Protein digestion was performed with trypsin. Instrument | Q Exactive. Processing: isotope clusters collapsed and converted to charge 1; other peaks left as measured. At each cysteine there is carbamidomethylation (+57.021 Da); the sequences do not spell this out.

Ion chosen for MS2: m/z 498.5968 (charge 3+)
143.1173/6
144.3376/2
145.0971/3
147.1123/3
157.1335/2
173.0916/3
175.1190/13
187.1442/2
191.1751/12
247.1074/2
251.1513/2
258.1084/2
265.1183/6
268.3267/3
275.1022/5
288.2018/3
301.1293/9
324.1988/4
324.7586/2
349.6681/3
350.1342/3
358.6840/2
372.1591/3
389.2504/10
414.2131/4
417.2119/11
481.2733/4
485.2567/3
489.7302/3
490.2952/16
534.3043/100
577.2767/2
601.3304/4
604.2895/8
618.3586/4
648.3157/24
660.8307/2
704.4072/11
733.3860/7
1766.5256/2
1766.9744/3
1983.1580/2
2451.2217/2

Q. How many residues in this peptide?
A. It has 12 residues.

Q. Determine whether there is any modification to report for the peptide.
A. None.

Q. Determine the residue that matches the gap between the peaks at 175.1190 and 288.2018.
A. Delta = 113.0828; match: leucine or isoleucine (L/I) (residue mass 113.0841).

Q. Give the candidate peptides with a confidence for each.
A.
* YHLYALDQTTLR - 0.99

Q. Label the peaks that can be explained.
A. 175.1190 [y1 +R], 288.2018 [y2 +L], 389.2504 [y3 +T], 490.2952 [y4 +T], 618.3586 [y5 +Q], 733.3860 [y6 +D], 301.1293 [b2 +YH], 414.2131 [b3 +L], 577.2767 [b4 +Y], 648.3157 [b5 +A], 601.3304 [y5-17], 358.6840 [y6-17^2]

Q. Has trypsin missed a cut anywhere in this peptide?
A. Zero.

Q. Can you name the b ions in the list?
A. b2, b3, b4 and b5.